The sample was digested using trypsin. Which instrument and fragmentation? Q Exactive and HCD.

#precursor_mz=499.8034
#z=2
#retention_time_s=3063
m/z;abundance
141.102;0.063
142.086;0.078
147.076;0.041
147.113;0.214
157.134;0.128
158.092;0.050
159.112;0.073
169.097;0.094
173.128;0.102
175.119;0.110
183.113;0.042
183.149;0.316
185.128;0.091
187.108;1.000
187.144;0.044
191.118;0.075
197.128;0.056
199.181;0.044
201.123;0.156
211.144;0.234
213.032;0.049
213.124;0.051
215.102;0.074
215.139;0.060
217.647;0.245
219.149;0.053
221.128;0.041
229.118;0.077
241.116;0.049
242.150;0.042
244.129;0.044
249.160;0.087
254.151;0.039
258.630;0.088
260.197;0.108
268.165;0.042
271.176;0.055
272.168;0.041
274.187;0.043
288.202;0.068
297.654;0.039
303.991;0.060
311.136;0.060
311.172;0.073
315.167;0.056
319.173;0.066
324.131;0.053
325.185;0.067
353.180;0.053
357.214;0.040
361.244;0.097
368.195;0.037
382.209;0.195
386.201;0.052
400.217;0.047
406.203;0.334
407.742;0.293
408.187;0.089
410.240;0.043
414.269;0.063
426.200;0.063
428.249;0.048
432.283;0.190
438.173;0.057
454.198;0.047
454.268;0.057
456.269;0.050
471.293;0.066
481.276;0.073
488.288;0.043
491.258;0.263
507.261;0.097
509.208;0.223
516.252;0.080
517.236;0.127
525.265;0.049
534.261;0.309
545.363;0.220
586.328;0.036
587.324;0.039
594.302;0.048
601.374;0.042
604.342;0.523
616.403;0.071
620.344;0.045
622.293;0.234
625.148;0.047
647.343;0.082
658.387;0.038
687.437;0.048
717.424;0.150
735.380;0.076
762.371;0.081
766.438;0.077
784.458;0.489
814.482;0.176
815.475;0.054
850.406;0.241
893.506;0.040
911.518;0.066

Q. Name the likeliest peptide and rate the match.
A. LAPILSSAAR (confidence 99%)

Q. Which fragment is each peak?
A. 157.134 -> a2 | 158.092 -> y1-NH3 | 175.119 -> y1 | 185.128 -> b2 | 407.742 -> y8^2+ | 491.258 -> y5 | 586.328 -> y6-H2O | 604.342 -> y6 | 717.424 -> y7 | 814.482 -> y8